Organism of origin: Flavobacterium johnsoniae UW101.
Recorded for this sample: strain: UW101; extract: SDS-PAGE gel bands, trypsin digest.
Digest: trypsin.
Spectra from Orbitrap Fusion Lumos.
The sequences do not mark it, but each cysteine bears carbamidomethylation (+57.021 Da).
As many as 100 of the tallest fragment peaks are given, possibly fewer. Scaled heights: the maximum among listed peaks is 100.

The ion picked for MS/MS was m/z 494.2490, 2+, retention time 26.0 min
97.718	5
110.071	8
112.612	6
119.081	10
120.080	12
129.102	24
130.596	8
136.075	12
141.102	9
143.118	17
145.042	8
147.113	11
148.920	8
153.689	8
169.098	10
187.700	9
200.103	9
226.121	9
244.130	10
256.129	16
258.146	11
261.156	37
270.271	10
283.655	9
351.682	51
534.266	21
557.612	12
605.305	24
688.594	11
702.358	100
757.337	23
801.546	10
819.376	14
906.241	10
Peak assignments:
129.102,y1-H2O
141.102,int(PA-CO)
147.113,y1
169.098,int(PA)
244.130,y2-NH3
256.129,int(PAS)
258.146,a3
261.156,y2
351.682,y6^2+
534.266,y4
605.305,y5
702.358,y6
Call: GDIPASWNK
Confidence: confident, 99%
Lower-ranked matches: none close
Modified residues: none
Molecular formula: C44H66N12O14
Monoisotopic mass: 986.4821 Da
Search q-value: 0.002
Protein match: Leucine-rich repeat-containing protein, typical subtype (Fjoh_3247, A5FEV4)
Protein's organism: Flavobacterium johnsoniae